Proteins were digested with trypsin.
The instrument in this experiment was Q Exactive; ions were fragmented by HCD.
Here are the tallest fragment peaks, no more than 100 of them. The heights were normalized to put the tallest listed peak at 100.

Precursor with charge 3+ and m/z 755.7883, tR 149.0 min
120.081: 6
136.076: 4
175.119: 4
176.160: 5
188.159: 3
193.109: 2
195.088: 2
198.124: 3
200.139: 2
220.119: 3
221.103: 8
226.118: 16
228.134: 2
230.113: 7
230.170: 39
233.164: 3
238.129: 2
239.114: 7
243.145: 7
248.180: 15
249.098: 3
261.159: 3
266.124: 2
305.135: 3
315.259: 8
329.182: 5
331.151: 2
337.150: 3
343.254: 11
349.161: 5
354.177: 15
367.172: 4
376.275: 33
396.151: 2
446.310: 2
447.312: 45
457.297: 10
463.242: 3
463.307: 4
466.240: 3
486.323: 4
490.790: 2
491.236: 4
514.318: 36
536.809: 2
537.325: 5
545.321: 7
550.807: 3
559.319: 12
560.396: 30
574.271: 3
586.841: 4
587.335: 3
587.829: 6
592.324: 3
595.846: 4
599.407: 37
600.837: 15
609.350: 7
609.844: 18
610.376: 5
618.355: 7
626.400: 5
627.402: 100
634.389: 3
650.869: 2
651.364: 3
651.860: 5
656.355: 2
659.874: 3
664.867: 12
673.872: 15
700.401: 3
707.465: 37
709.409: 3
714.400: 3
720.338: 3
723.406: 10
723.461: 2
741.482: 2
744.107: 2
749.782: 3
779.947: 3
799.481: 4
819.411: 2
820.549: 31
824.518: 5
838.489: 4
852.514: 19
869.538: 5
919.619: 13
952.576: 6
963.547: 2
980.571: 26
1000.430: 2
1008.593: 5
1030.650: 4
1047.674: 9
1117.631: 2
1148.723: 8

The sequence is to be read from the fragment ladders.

Taking the precursor at m/z 755.7883 with its charge of 3+, we get a neutral mass of 2264.343 Da.

y series | from C-terminus | start H2O + H+ (19.018):
y1 376.275: +357.257 = K(+229.16)
y2 447.312: +71.037 = A
y3 560.396: +113.084 = L/I
y4 707.465: +147.069 = F
y5 820.549: +113.084 = L/I
y6 919.619: +99.070 = V
y7 1047.674: +128.055 = Q
y8 1148.723: +101.049 = T
Interval from the last y ion to the full peptide (MH+): 1116.63 = a stretch of undetermined residues

b series, read from the N-terminus, starting from a proton (1.007):
b1 343.254: +342.247 = L/I with the terminal +229.16
b2 457.297: +114.043 = N
b3 514.318: +57.021 = G
b4 627.402: +113.084 = L/I
b6 852.514: +225.112 = a gap that fits P + Q (order open)
b7 980.571: +128.057 = Q
b8 1117.631: +137.060 = H

From these steps alone: (tmt)-LNGL{225.112}QHTQVLFLAK(tmt). Any L could be I.

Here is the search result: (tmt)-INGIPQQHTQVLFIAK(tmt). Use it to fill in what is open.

PQ weighs 225.111, for the gap of 225.112.
The peptide's calculated mass is 2264.341 Da.

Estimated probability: 0.99
Peak annotations:
F immonium: 120.081
internal PQ-CO: 198.124
internal QV-CO: 200.139
internal HT-H2O: 221.103
internal PQ: 226.118
internal QV: 228.134
internal TQ: 230.113
whole tag: 230.170
internal LF-CO: 233.164
internal QH-CO: 238.129
internal HT: 239.114
internal LF: 261.159
internal QH: 266.124
a_1: 315.259
internal TQV: 329.182
b_1: 343.254
internal QHT-H2O: 349.161
internal PQQ: 354.177
internal QHT: 367.172
y_1: 376.275
y_2: 447.312
b_2: 457.297
internal HTQV: 466.240
a_3: 486.323
internal PQQH: 491.236
b_3: 514.318
b_8-NH3++: 550.807
b_8++: 559.319
y_3: 560.396
a_4: 599.407
b_9-H2O++: 600.837
b_9++: 609.844
b_4-NH3: 610.376
b_4: 627.402
y_9-H2O++: 634.389
b_10-H2O++: 664.867
b_10++: 673.872
y_4: 707.465
b_11-H2O++: 714.400
internal PQQHTQ: 720.338
b_11++: 723.406
precursor-H2O+++: 749.782
b_12++: 779.947
y_5: 820.549
a_6: 824.518
b_6: 852.514
y_6: 919.619
a_7: 952.576
b_7-NH3: 963.547
b_7: 980.571
y_7-NH3: 1030.650
y_7: 1047.674
b_8: 1117.631
y_8: 1148.723